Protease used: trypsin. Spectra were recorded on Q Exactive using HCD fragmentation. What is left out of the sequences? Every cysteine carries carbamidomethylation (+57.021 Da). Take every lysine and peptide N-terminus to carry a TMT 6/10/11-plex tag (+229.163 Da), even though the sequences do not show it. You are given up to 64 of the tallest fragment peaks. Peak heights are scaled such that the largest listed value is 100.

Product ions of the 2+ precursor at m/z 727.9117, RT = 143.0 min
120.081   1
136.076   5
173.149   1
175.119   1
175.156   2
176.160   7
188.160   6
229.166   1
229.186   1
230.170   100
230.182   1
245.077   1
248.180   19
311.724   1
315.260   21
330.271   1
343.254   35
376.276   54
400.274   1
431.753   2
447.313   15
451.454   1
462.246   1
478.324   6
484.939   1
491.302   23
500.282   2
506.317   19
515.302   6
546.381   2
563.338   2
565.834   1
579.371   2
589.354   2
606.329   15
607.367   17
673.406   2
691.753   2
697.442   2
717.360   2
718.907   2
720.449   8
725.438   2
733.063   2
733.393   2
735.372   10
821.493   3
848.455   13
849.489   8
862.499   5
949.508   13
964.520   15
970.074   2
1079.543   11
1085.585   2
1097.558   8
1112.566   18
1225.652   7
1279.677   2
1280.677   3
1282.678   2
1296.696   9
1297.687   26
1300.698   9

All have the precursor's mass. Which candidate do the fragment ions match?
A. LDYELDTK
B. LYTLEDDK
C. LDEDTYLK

The answer is LYTLEDDK, option B. Ion matches (b and y): 4 for A, 14 for B and 4 for C.

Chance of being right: 99%
Peak annotations:
| m/z | ion |
|---|---|
| 230.170 | intact tag |
| 376.276 | y1 |
| 343.254 | b1 |
| 491.302 | y2 |
| 315.260 | a1 |
| 506.317 | b2 |
| 1112.566 | y7 |
| 607.367 | b3 |
| 964.520 | b6 |
| 606.329 | y3 |
| 848.455 | y5 |
| 949.508 | y6 |
| 1079.543 | b7 |
| 735.372 | y4 |
| 720.449 | b4 |
| 849.489 | b5 |
| 478.324 | a2 |
| 136.076 | imm(Y) |
| 821.493 | a5 |
| 589.354 | b3-18 |
| 579.371 | a3 |
| 718.907 | prec-18(2+) |
| 717.360 | y4-18 |
| 245.077 | int(ED) |